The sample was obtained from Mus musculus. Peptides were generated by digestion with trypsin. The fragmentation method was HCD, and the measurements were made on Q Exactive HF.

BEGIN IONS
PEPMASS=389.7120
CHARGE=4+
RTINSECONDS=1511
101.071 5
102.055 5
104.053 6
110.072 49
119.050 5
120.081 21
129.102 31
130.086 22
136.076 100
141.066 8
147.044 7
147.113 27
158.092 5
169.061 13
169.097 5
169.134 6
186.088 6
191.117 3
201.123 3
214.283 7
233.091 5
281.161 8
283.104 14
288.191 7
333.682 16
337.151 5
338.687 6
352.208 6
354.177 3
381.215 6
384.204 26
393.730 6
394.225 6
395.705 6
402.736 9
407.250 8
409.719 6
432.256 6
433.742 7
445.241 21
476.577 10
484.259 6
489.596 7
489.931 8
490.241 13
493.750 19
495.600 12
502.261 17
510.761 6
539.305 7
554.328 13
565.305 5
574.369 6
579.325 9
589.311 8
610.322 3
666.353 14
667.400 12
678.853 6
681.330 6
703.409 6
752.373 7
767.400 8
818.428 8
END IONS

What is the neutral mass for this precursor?
Result 1554.819 Da; calc: (m/z − 1.00728) × 4.

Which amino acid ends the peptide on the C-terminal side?
The residue is lysine (K).

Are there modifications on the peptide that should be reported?
No, nothing to report.

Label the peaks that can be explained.
147.113 → y1
667.400 → y5
402.736 → y6++
495.600 → y11+++
490.241 → b4
589.311 → b5
752.373 → b6
129.102 → y1-H2O
130.086 → y1-NH3
191.117 → a2
110.072 → immonium H
120.081 → immonium F
136.076 → immonium Y

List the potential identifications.
AFRDVYHLNRHK, 0.99
Probably co-isolated: EGNVTSFERK, charge 3, m/z 389.53; its peaks: y3 432.256, y4 579.325, y5 666.353, y6 767.400